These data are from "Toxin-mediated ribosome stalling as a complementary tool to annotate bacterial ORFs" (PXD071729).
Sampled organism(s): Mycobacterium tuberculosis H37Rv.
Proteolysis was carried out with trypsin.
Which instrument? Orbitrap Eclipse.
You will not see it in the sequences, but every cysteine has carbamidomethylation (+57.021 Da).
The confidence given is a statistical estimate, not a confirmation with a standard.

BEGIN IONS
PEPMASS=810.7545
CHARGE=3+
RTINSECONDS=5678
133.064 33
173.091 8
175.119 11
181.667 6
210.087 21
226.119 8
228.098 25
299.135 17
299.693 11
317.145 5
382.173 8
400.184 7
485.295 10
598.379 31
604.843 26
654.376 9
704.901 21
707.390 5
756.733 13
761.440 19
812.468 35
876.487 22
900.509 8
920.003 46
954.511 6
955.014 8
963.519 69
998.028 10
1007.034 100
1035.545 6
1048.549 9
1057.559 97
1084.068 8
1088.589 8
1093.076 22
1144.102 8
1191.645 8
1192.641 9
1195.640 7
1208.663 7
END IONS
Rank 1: GSTATSSSETITVGPLEVDIPGRR
Match confidence: 99%
Modifications: none | Elemental formula: C101H172N30O39 | Calculated monoisotopic mass: 2429.2398 Da | Matched intensity: 83% | Cleavages seen: 14 of 23 | Protein match: Transcriptional regulatory protein PrrA (prrA, P9WGM1) | Measured neutral mass: 2429.242 Da | Residues the ladder does not order: G1-T3, E9-T10, G14-E17, V18-D19, P21-R23
Interpreted peaks:
- 1007.034: y19++
- 1057.559: y20++
- 963.519: y18++
- 920.003: y17++
- 812.468: y7+
- 598.379: y5+
- 604.843: y11++
- 228.098: b3-H2O+
- 1093.076: y21++
- 876.487: y16++
- 704.901: y13++
- 761.440: y14++
- 299.135: b4-H2O+
- 175.119: y1+
- 299.693: y5++
- 998.028: y19-H2O++
- 485.295: y4+
- 654.376: y12++
- 1048.549: y20-H2O++
- 1192.641: y11-NH3+ isotope
- 173.091: int(TA)
- 955.014: y18-NH3++
- 1084.068: y21-H2O++
- 1191.645: y11-NH3+
- 400.184: b5-H2O+
- 954.511: y18-H2O++
- 317.145: b4+